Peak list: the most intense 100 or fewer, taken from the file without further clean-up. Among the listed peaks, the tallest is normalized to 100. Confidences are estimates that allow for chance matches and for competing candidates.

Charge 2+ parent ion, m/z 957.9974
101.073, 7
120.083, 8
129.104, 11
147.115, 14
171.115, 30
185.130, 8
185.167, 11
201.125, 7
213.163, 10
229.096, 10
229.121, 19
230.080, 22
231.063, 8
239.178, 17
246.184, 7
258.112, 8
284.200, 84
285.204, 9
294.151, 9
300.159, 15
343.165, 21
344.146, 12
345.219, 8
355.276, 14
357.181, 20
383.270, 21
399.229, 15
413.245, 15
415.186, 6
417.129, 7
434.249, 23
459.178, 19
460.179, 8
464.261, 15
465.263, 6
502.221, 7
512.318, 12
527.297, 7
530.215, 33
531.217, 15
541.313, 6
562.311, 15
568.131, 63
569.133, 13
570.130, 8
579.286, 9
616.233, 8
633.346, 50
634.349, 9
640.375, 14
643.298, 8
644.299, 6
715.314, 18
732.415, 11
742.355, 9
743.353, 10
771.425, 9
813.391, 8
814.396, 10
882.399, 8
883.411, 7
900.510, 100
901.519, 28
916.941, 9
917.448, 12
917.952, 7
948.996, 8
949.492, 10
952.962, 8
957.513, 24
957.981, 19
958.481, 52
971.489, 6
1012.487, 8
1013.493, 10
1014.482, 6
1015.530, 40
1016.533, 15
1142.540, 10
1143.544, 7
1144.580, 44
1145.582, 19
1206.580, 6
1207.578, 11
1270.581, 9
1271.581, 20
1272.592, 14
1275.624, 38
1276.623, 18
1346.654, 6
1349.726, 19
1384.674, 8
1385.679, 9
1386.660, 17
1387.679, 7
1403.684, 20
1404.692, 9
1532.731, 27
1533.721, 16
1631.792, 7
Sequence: VAIVEQMEDPAVAQGMVK, 99%
Mods: none
Formula: C82H139N21O27S2
Error: +11.1 ppm
Matched intensity: 53%
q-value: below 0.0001
Taxon: Leuconostoc gelidum
Neutral mass: 1913.980 Da
What each peak is:
immonium Q	101.073
y1-H2O	129.104
y1	147.115
b2	171.115
AI internal	185.130
IV-CO internal	185.167
VE-CO internal	201.125
IV internal	213.163
VE internal	229.121
y2	246.184
EQ internal	258.112
b3	284.200
b3+i	285.204
a4	355.276
VEQ internal	357.181
b4	383.270
AIVE internal	413.245
y4	434.249
b5	512.318
y5	562.311
y6	633.346
y6+i	634.349
b6	640.375
y7	732.415
y9	900.510
y9+i	901.519
p-H2O²⁺	948.996
p-H2O²⁺+i	949.492
y10	1015.530
y10+i	1016.533
y11	1144.580
y11+i	1145.582
y12	1275.624
y12+i	1276.623
y13-H2O	1385.679
y13-NH3	1386.660
y13	1403.684
y13+i	1404.692
y14	1532.731
y14+i	1533.721
y15	1631.792
Probable co-eluting peptide: DDLDAIEEAQAYDGLM(ox)K, 2+, precursor 956.94. Ions: b2 231.063, y2 294.151, b4 459.178, y4 464.261, b5 530.215, y5 579.286, b6 643.298, y6 742.355, y7 813.391, y9 1012.487, y11 1270.581

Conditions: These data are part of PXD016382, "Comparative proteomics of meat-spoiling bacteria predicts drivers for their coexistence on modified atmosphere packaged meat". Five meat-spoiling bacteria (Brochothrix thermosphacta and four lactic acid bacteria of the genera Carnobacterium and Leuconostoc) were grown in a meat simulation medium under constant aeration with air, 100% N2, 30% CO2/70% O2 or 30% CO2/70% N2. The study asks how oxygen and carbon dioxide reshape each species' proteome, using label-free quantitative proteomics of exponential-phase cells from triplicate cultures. Sample details: material: bacterial cells; medium: meat simulation medium; time: exponential growth phase. Digestion enzyme: trypsin. Measured on Q Exactive HF-X (HCD).